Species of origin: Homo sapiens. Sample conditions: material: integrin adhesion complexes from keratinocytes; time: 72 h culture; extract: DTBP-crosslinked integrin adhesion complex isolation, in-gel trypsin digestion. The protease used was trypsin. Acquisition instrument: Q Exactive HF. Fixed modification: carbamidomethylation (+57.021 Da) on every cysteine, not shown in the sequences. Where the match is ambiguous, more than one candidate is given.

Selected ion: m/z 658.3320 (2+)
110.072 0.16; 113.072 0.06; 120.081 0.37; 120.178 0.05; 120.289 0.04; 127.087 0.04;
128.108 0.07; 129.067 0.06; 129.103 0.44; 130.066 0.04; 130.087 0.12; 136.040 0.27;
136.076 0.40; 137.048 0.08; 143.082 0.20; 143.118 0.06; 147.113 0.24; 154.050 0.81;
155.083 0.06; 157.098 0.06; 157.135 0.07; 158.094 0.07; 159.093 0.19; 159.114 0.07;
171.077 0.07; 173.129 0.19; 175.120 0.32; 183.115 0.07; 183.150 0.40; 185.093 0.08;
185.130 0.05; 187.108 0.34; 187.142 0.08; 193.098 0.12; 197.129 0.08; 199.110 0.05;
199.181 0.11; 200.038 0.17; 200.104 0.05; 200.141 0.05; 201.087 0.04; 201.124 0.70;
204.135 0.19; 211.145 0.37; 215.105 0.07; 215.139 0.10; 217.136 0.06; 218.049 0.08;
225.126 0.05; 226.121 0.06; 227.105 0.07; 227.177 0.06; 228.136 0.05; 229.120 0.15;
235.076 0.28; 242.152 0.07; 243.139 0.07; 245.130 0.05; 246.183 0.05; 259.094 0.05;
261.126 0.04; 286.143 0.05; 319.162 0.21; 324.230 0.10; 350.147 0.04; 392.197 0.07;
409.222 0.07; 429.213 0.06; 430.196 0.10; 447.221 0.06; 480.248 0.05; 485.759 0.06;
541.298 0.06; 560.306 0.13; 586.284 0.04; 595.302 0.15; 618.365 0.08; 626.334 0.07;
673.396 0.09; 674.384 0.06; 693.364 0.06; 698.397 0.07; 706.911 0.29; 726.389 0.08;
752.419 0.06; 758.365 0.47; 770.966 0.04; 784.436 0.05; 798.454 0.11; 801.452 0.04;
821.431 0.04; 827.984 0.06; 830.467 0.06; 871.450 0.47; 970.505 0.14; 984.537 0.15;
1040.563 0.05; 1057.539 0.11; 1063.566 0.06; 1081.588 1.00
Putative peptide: SM[Oxidation]PLIYWFSR - 99%
Mods: oxidation on M2
Chemical formula: C63H90N14O15S
Calculated monoisotopic mass: 1314.6431 Da
Matched intensity: 31%
Bond coverage: 7 of 9
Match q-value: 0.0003
Source protein: Inositol 1,4,5-trisphosphate-gated calcium channel ITPR3 (ITPR3, Q14573)
Residues: 2190-2199
Organism: Homo sapiens
Observed mass: 1314.649 Da
Residues whose order the peaks leave open: S1-M2, F8-S9
Annotation:
ion	m/z
imm. F	120.08
imm. Y	136.08
y1-NH3	158.09
imm. W	159.09
b2-CH4SO	171.08
y1	175.12
b2	235.08
int. PLI	324.23
y3-NH3	392.20
y3	409.22
y8(2+)	541.30
y4	595.30
prec-CH4SO(2+)	626.33
y5	758.37
y6	871.45
y7	984.54
y8	1081.59